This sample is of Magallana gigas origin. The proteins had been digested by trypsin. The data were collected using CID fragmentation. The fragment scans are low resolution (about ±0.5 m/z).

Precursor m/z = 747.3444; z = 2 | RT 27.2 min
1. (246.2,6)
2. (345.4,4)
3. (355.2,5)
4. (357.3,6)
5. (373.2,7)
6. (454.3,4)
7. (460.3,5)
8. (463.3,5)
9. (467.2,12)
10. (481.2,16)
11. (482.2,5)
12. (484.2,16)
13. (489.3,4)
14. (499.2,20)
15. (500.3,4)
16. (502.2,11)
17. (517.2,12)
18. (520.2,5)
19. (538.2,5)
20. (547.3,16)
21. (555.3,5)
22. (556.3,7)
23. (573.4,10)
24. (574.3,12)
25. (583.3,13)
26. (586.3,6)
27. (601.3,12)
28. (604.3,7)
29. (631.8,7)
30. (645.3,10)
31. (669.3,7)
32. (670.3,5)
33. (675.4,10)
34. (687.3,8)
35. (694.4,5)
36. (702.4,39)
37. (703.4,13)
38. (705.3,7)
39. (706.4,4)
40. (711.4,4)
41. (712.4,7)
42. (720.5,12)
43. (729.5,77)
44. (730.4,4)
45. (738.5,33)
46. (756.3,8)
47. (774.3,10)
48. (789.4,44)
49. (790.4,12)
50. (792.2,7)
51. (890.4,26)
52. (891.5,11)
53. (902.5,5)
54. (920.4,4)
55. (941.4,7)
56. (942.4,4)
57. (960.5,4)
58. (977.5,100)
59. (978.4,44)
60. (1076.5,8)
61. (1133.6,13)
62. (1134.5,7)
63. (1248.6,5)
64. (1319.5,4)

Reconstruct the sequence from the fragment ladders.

The uncharged mass of the precursor at m/z 747.3444 (2+) is 1492.674 Da.

y ladder, starting at 19.018 for water plus a proton, read from the C-terminus:
y2 246.2: +227.2 = tentatively A + R, or K/Q + V, or L/I + N, order unknown
y4 460.3: +214.1 = tentatively D + V, or L/I + T, order unknown
y5 574.3: +114.0 = N
y6 645.3: +71.0 = A
y7 702.4: +57.1 = G
y8 789.4: +87.0 = S
y9 890.4: +101.0 = T
y10 977.5: +87.1 = S
y11 1076.5: +99.0 = V
y12 1133.6: +57.1 = G
Interval from the last y ion to the full peptide (MH+): 360.1 = an unresolved gap

b ladder, starting at 1.007 for a proton, read from the N-terminus:
b(n) 517.2: +516.2 = an unresolved gap
b(n) 604.3: +87.1 = S
b(n) 705.3: +101.0 = T
b(n) 792.2: +86.9 = S
b(n) 920.4: +128.2 = tentatively K/Q, or A + G, order unknown
b(n) 1248.6: +328.2 = an unresolved gap
b(n) 1319.5: +70.9 = A
How far from the last b ion to MH+ minus water? 156.2 = R

Partial sequence: [gap 360.1]GVSTSGAN[gap 214.1]AR.

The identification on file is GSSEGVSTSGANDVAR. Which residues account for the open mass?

GSSE accounts for the 360.1 gap (calc. 360.128).
DV accounts for the 214.1 gap (calc. 214.095).
Whole peptide: calculated 1492.675 Da, measured 1492.674.

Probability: 99%
Ion assignments: y2 246.2 | y4 460.3 | b6-18 499.2 | b6-18+i 500.3 | b6 517.2 | y5-18 556.3 | y5 574.3 | b7-18 586.3 | b7 604.3 | y13^2 631.8 | y6 645.3 | y14^2 675.4 | b8-18 687.3 | y7 702.4 | y7+i 703.4 | b8 705.3 | b8+i 706.4 | p-18^2 738.5 | b9-18 774.3 | y8 789.4 | y8+i 790.4 | b9 792.2 | y9 890.4 | y9+i 891.5 | b11-18 902.5 | b11 920.4 | y10-17 960.5 | y10 977.5 | y10+i 978.4 | y11 1076.5 | y12 1133.6 | y12+i 1134.5 | b14 1248.6 | b15 1319.5